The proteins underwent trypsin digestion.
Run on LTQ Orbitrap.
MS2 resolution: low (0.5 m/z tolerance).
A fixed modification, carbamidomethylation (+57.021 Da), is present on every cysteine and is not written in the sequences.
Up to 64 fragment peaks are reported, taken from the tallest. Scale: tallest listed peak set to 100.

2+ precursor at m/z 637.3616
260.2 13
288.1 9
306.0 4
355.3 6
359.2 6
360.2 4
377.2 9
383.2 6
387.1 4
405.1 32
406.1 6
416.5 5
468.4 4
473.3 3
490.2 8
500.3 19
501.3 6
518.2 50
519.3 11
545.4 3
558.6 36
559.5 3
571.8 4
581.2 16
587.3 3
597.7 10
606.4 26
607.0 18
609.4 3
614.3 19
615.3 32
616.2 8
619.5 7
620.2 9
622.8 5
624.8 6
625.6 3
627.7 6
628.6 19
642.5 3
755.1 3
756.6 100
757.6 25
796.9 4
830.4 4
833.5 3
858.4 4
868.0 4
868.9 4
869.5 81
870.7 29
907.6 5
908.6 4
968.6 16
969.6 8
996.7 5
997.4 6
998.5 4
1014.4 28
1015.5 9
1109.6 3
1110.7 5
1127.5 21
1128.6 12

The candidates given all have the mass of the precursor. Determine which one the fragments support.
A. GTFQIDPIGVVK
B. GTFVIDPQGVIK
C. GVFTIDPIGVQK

Choice B (GTFVIDPQGVIK).

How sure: 0.99
Marked peaks:
- y2, 260.2
- b3-H2O, 288.1
- b3, 306.0
- y3, 359.2
- a4, 377.2
- b4-H2O, 387.1
- b4, 405.1
- b4 M+1, 406.1
- a5, 490.2
- b5-H2O, 500.3
- b5-H2O M+1, 501.3
- b5, 518.2
- b5 M+1, 519.3
- y10^2, 558.6
- b6-H2O, 615.3
- b6-H2O M+1, 616.2
- precursor-H2O^2, 628.6
- y7, 756.6
- y7 M+1, 757.6
- a8, 830.4
- b8, 858.4
- y8, 869.5
- y8 M+1, 870.7
- y9, 968.6
- y9 M+1, 969.6
- b10-NH3, 997.4
- b10-NH3 M+1, 998.5
- b10, 1014.4
- b10 M+1, 1015.5
- b11-H2O, 1109.6
- b11-NH3, 1110.7
- b11, 1127.5
- b11 M+1, 1128.6